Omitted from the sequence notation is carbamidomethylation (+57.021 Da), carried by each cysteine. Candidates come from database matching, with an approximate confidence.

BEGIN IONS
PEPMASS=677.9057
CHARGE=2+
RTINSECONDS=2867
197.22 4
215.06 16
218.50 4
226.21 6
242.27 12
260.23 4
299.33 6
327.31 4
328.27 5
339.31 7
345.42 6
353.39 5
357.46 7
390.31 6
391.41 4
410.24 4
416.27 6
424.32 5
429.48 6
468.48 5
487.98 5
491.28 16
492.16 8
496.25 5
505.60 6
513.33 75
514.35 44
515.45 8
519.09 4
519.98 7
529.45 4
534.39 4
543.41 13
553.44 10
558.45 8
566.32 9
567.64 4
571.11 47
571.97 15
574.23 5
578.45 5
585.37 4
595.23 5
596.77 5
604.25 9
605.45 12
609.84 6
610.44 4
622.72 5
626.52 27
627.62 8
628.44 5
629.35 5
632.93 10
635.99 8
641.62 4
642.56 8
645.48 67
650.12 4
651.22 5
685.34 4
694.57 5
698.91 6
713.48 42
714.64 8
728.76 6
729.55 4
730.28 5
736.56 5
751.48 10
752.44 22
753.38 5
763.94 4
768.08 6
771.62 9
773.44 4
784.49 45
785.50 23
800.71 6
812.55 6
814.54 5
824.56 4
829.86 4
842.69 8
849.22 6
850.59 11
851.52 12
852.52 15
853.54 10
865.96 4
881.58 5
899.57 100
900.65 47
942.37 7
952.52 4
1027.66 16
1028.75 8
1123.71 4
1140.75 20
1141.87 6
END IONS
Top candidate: TILKDASLPALGR (firm, 99%)
PTMs: none
Formula: C60H107N17O18
Calculated monoisotopic mass: 1353.7980 Da
Bonds covered: 8 of 12
Precursor neutral mass: 1353.797 Da
Stretches of unproven order: T1-I2, A10-R13
Fragment assignments: y4+ = 416.27, y5+ = 513.33, y6+ = 626.52, y7+ = 713.48, y8+ = 784.49, y9+ = 899.57, y10+ = 1027.66, y11+ = 1140.75, y11++ = 571.11, b6+ = 642.56, b8+ = 842.69, y9-H2O+ = 881.58, b2-H2O+ = 197.22, b5-H2O+ = 553.44, b8-H2O+ = 824.56, a5+ = 543.41, a8+ = 814.54, b2+ or y2-NH3+ = 215.06, y7+ 13C = 714.64, y8+ 13C = 785.50, y9+ 13C = 900.65, y10+ 13C = 1028.75, y11+ 13C = 1141.87

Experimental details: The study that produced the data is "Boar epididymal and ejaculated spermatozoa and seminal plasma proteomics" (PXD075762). The analysed material came from Sus scrofa domesticus. Conditions of this sample: strain: Pietrain; material: epididymal spermatozoa; health: mature fertile; fraction: gel band 14; extract: SDS extraction, SDS-PAGE in-gel tryptic digest. Digestion was done with trypsin. Setup: LTQ Orbitrap Velos, CID. Expect fragment mass errors of up to 0.5 m/z.